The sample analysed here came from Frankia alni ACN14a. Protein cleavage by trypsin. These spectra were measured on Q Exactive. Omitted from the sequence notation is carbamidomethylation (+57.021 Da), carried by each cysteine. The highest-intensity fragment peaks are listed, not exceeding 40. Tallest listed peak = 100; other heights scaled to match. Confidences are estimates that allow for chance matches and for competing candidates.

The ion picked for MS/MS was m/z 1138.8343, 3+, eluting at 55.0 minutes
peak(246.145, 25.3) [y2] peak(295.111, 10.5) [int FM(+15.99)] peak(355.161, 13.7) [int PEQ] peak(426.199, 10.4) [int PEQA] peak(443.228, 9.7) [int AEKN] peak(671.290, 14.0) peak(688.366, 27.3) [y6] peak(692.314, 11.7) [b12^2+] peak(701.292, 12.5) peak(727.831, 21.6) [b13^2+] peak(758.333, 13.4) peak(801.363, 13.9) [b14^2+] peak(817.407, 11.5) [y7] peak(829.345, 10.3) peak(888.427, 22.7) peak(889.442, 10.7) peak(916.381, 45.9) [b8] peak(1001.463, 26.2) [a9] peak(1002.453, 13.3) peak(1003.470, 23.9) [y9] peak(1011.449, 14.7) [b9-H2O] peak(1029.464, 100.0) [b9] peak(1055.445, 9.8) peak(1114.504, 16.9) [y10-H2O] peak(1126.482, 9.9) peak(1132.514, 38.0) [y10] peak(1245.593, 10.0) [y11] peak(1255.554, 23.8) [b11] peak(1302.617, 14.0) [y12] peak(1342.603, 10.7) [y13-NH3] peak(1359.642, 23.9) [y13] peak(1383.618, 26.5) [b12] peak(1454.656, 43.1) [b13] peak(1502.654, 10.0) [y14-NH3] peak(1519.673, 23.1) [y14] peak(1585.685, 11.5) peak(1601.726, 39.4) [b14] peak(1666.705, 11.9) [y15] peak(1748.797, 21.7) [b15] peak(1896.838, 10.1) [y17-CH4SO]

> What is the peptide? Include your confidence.
LSQGDYDHLPEQAFFM(+15.99)CGGIEDAEKNAENL
Estimated confidence: 0.99

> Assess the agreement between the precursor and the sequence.
The mass error is -0.2 ppm, as the calculated m/z is 1138.8345.